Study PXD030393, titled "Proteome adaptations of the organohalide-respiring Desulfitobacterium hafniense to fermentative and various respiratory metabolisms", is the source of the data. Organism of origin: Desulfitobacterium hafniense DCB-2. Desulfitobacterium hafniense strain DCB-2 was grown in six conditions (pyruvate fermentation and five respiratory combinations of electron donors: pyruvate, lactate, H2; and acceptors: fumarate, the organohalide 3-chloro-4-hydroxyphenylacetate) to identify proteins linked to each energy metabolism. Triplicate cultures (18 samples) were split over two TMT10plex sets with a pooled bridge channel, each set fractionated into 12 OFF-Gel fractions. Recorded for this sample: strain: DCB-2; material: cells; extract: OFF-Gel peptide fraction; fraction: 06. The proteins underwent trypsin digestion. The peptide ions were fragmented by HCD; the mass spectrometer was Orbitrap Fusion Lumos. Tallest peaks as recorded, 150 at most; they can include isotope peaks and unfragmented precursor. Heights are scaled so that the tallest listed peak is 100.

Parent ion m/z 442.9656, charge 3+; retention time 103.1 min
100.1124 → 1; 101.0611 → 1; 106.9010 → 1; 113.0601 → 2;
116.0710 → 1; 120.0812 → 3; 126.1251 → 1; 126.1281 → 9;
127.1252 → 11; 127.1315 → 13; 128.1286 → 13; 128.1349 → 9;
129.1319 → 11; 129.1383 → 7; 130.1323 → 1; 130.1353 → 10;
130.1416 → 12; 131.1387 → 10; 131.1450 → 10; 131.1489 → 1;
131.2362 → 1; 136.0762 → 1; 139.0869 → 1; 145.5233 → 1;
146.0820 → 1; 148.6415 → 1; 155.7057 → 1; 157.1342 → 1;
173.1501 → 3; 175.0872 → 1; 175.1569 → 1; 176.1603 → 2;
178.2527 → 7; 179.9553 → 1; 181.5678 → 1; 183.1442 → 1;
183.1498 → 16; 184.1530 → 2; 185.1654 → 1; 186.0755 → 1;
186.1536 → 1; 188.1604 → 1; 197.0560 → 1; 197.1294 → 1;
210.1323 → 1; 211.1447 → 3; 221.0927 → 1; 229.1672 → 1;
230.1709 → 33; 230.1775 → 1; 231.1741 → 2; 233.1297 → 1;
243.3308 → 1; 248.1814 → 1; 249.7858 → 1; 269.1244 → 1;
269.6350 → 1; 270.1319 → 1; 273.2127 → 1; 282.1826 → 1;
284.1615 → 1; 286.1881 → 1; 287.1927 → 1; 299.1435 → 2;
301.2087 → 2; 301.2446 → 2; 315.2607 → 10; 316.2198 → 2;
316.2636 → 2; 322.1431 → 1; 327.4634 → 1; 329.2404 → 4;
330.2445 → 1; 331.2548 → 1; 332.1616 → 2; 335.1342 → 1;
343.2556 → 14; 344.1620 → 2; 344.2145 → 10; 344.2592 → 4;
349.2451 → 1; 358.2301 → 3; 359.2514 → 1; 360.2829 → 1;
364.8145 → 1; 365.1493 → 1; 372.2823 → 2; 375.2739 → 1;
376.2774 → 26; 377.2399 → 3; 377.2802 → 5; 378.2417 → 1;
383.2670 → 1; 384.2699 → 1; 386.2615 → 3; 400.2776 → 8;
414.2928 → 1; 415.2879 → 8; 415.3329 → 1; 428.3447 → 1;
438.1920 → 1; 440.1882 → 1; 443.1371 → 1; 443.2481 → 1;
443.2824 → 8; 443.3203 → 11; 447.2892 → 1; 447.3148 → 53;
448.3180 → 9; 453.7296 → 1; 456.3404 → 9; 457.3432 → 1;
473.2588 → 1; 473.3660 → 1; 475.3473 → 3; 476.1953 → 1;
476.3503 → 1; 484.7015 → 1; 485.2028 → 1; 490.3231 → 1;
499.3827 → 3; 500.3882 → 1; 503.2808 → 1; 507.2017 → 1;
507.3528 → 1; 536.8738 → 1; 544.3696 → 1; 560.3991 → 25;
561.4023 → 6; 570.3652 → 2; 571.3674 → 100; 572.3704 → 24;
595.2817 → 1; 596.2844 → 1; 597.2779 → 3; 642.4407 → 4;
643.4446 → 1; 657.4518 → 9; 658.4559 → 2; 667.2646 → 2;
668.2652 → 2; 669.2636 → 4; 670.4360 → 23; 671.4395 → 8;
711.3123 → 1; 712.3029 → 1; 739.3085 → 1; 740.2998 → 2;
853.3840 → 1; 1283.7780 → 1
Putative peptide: [TMT6plex]-ILDVPLAK[TMT6plex], very high
Modified residues: a TMT 6/10/11-plex tag on the N-terminus and a TMT 6/10/11-plex tag on K8 | Molecular formula: C57[13C]8H113N11[15N]2O15 | Theoretical neutral mass: 1325.8688 Da | Error: +4.6 ppm | Share of listed intensity explained: 75% | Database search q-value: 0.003 | Protein: Porphobilinogen deaminase (hemC, B8G2M2) | Residues: 46-53 | Protein's organism: Desulfitobacterium hafniense
Peaks accounted for: 126.1251 = reporter | 126.1281 = reporter | 127.1252 = reporter | 127.1315 = reporter | 128.1286 = reporter | 128.1349 = reporter | 129.1319 = reporter | 129.1383 = reporter | 130.1323 = reporter | 130.1353 = reporter | 130.1416 = reporter | 131.1387 = reporter | 131.1450 = reporter | 131.1489 = reporter | 183.1498 = internal PL-28 | 184.1530 = internal PL-28 13C | 197.1294 = internal VP | 211.1447 = internal PL | 230.1709 = tag ion | 231.1741 = tag ion 13C | 282.1826 = internal PLA | 315.2607 = a1 | 316.2636 = a1 13C | 343.2556 = b1 | 344.2592 = b1 13C | 359.2514 = y1-17 | 376.2774 = y1 | 377.2802 = y1 13C | 428.3447 = a2 | 447.3148 = y2 | 448.3180 = y2 13C | 456.3404 = b2 | 457.3432 = b2 13C | 560.3991 = y3 | 561.4023 = y3 13C | 571.3674 = b3 | 572.3704 = b3 13C | 642.4407 = a4 | 643.4446 = a4 13C | 657.4518 = y4 | 658.4559 = y4 13C | 670.4360 = b4 | 671.4395 = b4 13C